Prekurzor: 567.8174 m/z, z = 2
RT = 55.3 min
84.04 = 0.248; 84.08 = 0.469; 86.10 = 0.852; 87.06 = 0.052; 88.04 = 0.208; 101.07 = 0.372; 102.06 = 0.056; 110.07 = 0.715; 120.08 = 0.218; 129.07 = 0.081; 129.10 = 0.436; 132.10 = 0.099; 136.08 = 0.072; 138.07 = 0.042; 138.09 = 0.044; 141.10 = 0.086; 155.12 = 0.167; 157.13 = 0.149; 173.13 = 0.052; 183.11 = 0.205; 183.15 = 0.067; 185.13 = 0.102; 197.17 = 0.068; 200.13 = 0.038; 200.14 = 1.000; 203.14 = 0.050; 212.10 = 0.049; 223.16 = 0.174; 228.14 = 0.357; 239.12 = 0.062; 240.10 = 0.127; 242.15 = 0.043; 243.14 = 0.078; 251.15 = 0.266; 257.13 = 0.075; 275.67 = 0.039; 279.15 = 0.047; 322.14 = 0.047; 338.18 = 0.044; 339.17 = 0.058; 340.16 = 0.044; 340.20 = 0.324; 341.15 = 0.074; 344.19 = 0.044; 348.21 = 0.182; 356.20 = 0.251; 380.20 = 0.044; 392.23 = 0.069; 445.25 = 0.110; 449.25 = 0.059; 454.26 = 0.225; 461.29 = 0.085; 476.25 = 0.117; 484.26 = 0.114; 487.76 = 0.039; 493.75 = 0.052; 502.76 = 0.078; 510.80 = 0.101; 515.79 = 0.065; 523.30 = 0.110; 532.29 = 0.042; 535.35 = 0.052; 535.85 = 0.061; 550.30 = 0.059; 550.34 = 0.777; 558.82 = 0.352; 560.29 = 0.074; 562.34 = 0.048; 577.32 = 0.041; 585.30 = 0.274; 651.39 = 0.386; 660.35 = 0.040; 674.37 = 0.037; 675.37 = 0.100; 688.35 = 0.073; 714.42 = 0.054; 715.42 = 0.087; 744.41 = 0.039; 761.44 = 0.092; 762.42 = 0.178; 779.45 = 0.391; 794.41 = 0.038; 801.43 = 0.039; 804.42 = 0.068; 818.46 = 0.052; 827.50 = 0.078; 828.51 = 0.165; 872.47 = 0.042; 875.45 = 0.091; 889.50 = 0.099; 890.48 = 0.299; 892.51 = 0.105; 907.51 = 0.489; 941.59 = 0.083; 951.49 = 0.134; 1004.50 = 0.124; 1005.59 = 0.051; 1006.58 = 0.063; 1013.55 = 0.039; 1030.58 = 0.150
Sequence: NLQQTPLHLA (99%)
Modifications: none | Elemental formula: C50H83N15O15 | Mass error: +0.8 ppm | Protein: NF-kappa-B inhibitor alpha (NFKBIA, P25963)
Ion assignments: {"203.14": "y(2) +LA", "340.20": "y(3) +H", "550.34": "y(5) +PL", "275.67": "y(5)^2+", "651.39": "y(6) +T", "779.45": "y(7) +Q", "907.51": "y(8) +Q", "454.26": "y(8)^2+", "510.80": "y(9)^2+ +L", "228.14": "b(2) +NL", "356.20": "b(3) +Q", "484.26": "b(4) +Q", "585.30": "b(5) +T", "523.30": "b(9)^2+", "185.13": "y(2)-H2O", "761.44": "y(7)-H2O", "762.42": "y(7)-NH3", "889.50": "y(8)-H2O", "890.48": "y(8)-NH3", "445.25": "y(8)-H2O^2+", "338.18": "b(3)-H2O", "339.17": "b(3)-NH3", "87.06": "a(1)", "200.14": "a(2)", "558.82": "precursor-H2O^2+", "223.16": "internal LH-CO", "242.15": "internal LQ", "251.15": "internal LH", "257.13": "internal QQ", "348.21": "internal PLH", "449.25": "internal TPLH", "461.29": "internal PLHL", "84.04": "imm(Q-NH3)", "86.10": "imm(L/I)", "101.07": "imm(Q)", "110.07": "imm(H)"}

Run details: The specimen is from Homo sapiens. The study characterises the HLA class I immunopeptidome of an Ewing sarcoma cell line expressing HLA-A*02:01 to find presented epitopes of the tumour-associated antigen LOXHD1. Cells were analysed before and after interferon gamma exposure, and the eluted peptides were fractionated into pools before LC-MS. Conditions of this sample: run type: fraction series; strain: SK-N-MC expressing HLA-A*02:01; material: cells; health: Ewing sarcoma; treatment: interferon gamma; dose: 100 IU/mL; time: 24 h; extract: HLA class I peptides (bb7.2 immunoprecipitation); fraction: 9. These are peptides measured without any protease digest. Acquisition details: instrument Orbitrap Fusion, fragmentation HCD.